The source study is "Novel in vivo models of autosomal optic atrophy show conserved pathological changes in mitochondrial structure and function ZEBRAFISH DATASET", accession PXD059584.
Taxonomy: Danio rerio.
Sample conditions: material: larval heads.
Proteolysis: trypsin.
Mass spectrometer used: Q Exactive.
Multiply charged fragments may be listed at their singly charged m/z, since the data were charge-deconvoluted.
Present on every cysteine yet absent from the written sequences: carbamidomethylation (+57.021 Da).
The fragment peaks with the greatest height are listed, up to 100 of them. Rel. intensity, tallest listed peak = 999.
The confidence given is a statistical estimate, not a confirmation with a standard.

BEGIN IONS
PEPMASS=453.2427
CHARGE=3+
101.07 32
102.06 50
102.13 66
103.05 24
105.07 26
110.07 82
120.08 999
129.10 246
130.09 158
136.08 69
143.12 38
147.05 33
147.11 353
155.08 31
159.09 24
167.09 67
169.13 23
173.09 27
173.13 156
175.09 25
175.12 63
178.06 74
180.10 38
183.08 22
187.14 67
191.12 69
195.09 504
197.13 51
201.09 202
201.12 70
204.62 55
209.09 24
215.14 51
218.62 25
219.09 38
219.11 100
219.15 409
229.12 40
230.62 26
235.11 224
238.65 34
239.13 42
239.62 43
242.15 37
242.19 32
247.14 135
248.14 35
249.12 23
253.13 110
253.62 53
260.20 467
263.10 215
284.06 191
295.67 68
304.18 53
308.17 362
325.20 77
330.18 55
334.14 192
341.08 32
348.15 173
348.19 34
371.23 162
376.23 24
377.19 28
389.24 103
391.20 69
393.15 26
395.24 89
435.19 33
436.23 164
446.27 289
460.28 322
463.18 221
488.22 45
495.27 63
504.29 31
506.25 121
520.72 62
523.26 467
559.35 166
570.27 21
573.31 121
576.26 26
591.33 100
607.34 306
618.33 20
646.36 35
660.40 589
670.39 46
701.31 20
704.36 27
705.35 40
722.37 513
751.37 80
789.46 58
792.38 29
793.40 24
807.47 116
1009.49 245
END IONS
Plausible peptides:
#1 GHLQSLDFAEIK, 99%
Formula: C61H96N16O19
Theoretical neutral mass: 1356.7038 Da
Error: +1.8 ppm
Explained intensity: 64%
Cleavages seen: 10 of 11
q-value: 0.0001
From protein: Tenascin N (tnn, F1QSR3)
Protein positions: 988-999
Order not shown by the fragments: G1-H2
Peak labels:
y_1 +K 147.11
y_2 +I 260.20
y_3 +E 389.24
y_4 +A 460.28
y_5 +F 607.34
y_5 2+ 304.18
y_6 +D 722.37
b_2 +GH 195.09
b_3 +L 308.17
b_4 +Q 436.23
b_4 2+ 218.62
b_5 +S 523.26
b_7 +LD 751.37
y_1-H2O 129.10
y_1-NH3 130.09
y_2-H2O 242.19
y_3-H2O 371.23
y_6-H2O 704.36
y_10-H2O 2+ 573.31
b_5-H2O 2+ 253.13
b_5-NH3 2+ 253.62
b_6-H2O 618.33
a_2 167.09
a_5 495.27
AE-CO internal 173.09
SL-CO internal 173.13
AE-H2O internal 183.08
FA-CO internal 191.12
AE internal 201.09
SL internal 201.12
FA internal 219.11
LD internal 229.12
DF-CO internal 235.11
LQ internal 242.15
DF internal 263.10
DFA internal 334.14
FAE internal 348.15
DFAE internal 463.18
imm(Q) 101.07
imm(E) 102.06
imm(H) 110.07
imm(F) 120.08